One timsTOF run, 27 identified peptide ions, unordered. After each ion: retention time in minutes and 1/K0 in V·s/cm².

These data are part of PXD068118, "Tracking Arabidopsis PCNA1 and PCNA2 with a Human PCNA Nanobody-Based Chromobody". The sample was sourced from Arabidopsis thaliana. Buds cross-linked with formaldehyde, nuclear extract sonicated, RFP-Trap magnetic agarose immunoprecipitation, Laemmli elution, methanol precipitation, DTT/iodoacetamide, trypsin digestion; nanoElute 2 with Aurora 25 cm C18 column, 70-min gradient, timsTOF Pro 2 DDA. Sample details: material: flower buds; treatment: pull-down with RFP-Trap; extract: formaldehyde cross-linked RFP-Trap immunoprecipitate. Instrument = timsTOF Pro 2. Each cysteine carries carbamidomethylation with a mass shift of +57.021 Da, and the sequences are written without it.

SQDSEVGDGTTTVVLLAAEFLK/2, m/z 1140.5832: 79.9 min, 1/K0 1.222
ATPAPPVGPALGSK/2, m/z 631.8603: 29.4 min, 1/K0 0.924
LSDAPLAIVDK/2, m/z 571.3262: 45.3 min, 1/K0 0.880
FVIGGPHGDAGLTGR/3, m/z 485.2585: 32.7 min, 1/K0 0.786
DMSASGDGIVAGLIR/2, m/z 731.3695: 61.5 min, 1/K0 0.988
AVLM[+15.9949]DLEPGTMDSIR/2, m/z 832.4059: 55.3 min, 1/K0 1.080
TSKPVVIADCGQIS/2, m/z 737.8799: 28.4 min, 1/K0 1.013
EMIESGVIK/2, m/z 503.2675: 27.5 min, 1/K0 0.837
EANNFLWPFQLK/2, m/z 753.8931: 76.1 min, 1/K0 1.016
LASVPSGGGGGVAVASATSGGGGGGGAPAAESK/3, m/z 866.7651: 27.6 min, 1/K0 1.102
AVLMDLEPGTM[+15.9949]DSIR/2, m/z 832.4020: 53.6 min, 1/K0 1.064
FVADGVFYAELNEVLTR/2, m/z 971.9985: 77.2 min, 1/K0 1.164
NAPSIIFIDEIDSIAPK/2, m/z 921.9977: 77.0 min, 1/K0 1.157
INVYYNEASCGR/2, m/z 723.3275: 22.6 min, 1/K0 0.982
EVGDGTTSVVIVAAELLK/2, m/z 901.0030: 77.8 min, 1/K0 1.116
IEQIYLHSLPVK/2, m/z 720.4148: 46.3 min, 1/K0 0.999
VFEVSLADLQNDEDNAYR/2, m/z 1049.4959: 63.0 min, 1/K0 1.194
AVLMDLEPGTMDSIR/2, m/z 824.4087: 64.0 min, 1/K0 1.051
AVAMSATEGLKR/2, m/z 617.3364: 17.6 min, 1/K0 0.952
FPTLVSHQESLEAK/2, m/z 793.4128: 35.4 min, 1/K0 1.065
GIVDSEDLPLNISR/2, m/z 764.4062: 57.0 min, 1/K0 1.007
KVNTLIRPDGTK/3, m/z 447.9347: 14.4 min, 1/K0 0.784
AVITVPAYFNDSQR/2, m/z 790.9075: 53.4 min, 1/K0 1.026
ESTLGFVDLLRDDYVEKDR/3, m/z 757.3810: 67.5 min, 1/K0 0.981
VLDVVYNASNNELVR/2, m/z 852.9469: 48.9 min, 1/K0 1.063
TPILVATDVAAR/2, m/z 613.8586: 42.0 min, 1/K0 0.931
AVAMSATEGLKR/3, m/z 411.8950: 17.6 min, 1/K0 0.764